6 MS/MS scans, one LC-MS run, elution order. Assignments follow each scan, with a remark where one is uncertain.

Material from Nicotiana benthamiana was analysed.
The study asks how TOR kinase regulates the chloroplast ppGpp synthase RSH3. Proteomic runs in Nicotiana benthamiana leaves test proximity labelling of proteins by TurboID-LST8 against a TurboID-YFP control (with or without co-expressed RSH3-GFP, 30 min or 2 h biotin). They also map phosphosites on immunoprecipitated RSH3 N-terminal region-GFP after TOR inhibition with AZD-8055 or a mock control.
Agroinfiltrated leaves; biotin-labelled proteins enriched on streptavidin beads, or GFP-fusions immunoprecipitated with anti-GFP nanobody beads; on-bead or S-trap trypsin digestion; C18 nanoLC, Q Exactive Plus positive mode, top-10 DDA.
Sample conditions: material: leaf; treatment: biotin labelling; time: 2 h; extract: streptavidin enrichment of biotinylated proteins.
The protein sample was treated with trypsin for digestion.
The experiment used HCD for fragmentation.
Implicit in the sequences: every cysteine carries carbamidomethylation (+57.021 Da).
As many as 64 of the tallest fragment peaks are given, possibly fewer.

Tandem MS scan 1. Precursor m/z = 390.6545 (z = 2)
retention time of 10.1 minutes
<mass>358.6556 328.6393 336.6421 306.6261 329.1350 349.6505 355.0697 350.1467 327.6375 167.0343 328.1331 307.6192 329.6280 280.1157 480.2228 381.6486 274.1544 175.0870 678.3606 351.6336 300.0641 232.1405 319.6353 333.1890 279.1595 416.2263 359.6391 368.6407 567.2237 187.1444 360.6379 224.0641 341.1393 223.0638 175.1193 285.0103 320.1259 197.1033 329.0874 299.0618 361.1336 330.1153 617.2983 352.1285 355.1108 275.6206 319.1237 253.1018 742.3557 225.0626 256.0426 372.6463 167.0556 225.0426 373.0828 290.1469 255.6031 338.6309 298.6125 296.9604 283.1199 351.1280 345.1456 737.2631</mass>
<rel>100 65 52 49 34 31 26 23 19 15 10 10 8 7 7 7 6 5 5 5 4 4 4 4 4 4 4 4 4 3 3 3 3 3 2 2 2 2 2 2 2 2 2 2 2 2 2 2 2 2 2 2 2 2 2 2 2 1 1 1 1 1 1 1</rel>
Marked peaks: none
What it could be: no peptide assigned
Neutral mass: 779.294 Da

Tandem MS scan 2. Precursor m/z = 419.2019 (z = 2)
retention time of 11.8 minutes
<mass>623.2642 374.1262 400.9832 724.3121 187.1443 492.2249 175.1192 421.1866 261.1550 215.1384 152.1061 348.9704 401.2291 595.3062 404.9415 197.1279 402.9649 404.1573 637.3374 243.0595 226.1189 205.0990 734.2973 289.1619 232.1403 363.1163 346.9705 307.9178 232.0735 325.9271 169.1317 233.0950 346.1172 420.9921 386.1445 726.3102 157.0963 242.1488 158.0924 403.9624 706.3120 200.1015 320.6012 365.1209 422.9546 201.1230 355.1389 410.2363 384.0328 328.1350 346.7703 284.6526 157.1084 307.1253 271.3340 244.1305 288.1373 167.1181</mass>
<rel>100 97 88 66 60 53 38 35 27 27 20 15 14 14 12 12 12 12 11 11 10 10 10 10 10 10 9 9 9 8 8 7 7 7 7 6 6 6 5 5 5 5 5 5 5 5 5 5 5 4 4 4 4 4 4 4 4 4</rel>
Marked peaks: {"187.1443": "a2", "197.1279": "b2-H2O", "205.0990": "int(TM-CO)", "215.1384": "b2", "232.0735": "int(AC)", "233.0950": "int(TM)", "244.1305": "y2-NH3", "261.1550": "y2", "346.1172": "int(ACN)", "363.1163": "int(MAC)", "404.1573": "y3-NH3", "421.1866": "y3", "492.2249": "y4", "623.2642": "y5", "724.3121": "y6"}
What it could be:
1) LTMACNK, probable, 90%
Mods: only the fixed ones
Formula: C33H60N10O11S2
Bond coverage: 5 of 6
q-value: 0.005
Neutral mass: 836.389 Da

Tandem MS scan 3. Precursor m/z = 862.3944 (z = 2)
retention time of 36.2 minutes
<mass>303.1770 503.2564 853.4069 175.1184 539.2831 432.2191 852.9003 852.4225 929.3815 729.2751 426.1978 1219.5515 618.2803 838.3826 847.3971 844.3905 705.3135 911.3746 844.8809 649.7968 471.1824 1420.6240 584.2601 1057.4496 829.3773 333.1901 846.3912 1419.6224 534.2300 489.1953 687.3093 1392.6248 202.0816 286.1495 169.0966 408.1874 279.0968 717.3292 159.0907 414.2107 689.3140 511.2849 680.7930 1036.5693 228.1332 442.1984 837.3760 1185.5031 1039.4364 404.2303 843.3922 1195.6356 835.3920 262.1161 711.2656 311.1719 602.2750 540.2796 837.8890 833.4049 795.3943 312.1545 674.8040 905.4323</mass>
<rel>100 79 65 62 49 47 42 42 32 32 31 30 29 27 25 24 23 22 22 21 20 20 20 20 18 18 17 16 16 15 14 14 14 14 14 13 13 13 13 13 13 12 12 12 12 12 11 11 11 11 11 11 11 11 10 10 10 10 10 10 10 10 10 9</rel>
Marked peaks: none
What it could be: unidentified
Neutral mass: 1722.774 Da

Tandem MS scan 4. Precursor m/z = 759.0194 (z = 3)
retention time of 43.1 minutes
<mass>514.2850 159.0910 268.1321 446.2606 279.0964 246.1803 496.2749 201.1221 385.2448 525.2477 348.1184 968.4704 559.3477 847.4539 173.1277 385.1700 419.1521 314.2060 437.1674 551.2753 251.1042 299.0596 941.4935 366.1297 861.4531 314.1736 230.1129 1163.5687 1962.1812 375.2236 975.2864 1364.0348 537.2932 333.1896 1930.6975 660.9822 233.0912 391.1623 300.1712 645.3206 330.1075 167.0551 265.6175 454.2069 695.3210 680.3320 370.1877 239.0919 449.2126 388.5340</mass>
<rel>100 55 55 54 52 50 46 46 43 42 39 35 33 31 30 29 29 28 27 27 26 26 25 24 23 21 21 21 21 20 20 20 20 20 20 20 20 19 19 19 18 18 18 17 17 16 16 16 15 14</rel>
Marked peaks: none
What it could be: unidentified
Neutral mass: 2274.036 Da

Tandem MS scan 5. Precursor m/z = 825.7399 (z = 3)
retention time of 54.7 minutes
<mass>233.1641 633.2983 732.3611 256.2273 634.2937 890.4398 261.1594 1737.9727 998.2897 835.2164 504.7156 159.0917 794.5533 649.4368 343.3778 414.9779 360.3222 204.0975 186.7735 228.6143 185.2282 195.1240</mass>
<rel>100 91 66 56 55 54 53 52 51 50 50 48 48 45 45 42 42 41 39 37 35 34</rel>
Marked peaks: none
What it could be: none found
Neutral mass: 2474.198 Da

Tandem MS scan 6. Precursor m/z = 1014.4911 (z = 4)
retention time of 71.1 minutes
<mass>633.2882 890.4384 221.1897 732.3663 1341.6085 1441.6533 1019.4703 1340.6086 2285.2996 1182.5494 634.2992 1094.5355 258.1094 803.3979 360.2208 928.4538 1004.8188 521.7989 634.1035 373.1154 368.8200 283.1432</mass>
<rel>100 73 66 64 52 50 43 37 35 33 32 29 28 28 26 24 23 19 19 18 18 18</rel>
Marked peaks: none
What it could be: unidentified
Neutral mass: 4053.935 Da